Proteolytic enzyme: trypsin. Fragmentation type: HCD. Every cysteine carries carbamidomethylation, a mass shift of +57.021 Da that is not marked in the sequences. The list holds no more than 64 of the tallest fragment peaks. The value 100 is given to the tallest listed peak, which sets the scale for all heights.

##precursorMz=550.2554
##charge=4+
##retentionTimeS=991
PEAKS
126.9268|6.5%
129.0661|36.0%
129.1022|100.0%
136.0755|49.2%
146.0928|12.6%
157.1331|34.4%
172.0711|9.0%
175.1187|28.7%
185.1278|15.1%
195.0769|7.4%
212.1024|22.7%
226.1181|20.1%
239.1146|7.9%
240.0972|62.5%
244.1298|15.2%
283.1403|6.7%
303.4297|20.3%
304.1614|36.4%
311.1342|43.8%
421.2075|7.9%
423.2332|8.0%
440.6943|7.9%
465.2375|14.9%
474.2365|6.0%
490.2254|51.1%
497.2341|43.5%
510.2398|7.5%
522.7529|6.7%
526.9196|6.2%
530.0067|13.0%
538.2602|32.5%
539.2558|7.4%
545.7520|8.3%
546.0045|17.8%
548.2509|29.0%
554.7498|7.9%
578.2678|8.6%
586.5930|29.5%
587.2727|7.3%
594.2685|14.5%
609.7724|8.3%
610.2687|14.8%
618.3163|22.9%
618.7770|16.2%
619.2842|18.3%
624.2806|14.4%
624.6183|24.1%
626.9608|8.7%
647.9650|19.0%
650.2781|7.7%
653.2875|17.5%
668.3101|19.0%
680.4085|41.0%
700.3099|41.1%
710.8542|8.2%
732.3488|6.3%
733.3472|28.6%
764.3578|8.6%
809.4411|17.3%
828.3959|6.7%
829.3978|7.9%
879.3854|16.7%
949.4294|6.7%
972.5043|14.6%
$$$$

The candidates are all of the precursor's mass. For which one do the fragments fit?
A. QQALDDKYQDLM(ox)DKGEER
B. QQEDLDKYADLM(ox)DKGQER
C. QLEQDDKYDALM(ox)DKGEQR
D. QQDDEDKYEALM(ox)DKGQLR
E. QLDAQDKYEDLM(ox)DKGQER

Choice A (QQALDDKYQDLM(ox)DKGEER).

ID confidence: almost certain
Ions assigned:
  136.0755 Imm-Y
  157.1331 int(AL-CO)
  175.1187 y1
  185.1278 int(AL)
  239.1146 b2-H2O
  240.0972 b2-NH3
  244.1298 int(DK)
  304.1614 y2
  311.1342 b3-NH3
  423.2332 b4-H2O
  440.6943 y7^2
  465.2375 y8-CH4SO^2
  490.2254 y4
  497.2341 y8^2
  522.7529 y9-CH4SO^2
  538.2602 b5-H2O
  546.0045 parent-NH3^4
  548.2509 y13^3
  554.7498 y9^2
  586.5930 y14^3
  594.2685 b10-H2O^2
  609.7724 y10-H2O^2
  610.2687 y10-NH3^2
  618.3163 y5
  618.7770 y10^2
  619.2842 y10^2 isotope
  624.2806 y15^3
  624.6183 y15^3 isotope
  647.9650 y16^3
  653.2875 b6-H2O
  668.3101 y11-CH4SO^2
  700.3099 y11^2
  733.3472 y6
  764.3578 y12^2
  879.3854 y14^2